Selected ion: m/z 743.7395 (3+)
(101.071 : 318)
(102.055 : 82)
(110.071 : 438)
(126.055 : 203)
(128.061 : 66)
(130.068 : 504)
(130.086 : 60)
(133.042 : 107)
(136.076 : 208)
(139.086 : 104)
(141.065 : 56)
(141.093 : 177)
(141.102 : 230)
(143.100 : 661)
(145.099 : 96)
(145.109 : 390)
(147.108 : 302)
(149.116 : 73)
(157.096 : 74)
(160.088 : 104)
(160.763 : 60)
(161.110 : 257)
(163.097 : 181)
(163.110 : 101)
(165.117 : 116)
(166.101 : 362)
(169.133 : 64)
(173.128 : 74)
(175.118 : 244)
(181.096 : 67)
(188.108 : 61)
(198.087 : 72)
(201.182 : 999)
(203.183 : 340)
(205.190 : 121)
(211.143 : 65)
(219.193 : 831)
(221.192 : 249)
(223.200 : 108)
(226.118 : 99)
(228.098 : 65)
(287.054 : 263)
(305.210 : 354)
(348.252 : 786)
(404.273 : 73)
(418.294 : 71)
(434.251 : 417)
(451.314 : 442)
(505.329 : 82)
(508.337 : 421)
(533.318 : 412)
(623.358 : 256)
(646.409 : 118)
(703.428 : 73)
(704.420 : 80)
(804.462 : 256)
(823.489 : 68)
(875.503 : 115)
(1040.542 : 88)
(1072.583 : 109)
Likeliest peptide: (itraq8)-EVLGTAQSVGC(cam)TVDGK(itraq8) - almost certain
Chemical formula: C80[13C]14H161N25[15N]2O32S
Calculated monoisotopic mass: 2228.1932 Da
Mass error: +1.6 ppm
Explained intensity: 29%
Bonds covered: 11 of 15
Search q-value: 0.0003
Protein: Large ribosomal subunit protein uL11 (RpL12, Q4V5X9)
Organism: Drosophila melanogaster
Precursor neutral mass: 2228.197 Da
Order not shown by the fragments: Q7-V9, G10-C11, T12-V13
Labelled peaks: 101.071 -> immonium Q; 102.055 -> immonium E; 133.042 -> immonium C(cam); 305.210 -> intact tag; 434.251 -> b1; 451.314 -> y1; 505.329 -> a2; 508.337 -> y2; 533.318 -> b2; 623.358 -> y3; 646.409 -> b3; 703.428 -> b4; 704.420 -> y4-H2O; 804.462 -> b5; 823.489 -> y5; 875.503 -> b6; 1040.542 -> y7; 1072.583 -> b8-H2O

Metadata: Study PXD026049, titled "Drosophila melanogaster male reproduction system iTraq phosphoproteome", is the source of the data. This one is from Drosophila melanogaster. Sample details: material: male reproductive system (testis, accessory gland, ejaculatory duct, ejaculatory bulb); extract: TiO2 phosphopeptide enrichment; mixed conditions: Wolbachia wMel-infected and uninfected males, 3 replicates each. Digestion of the proteins employed trypsin. Run on Q Exactive HF, fragmented with HCD.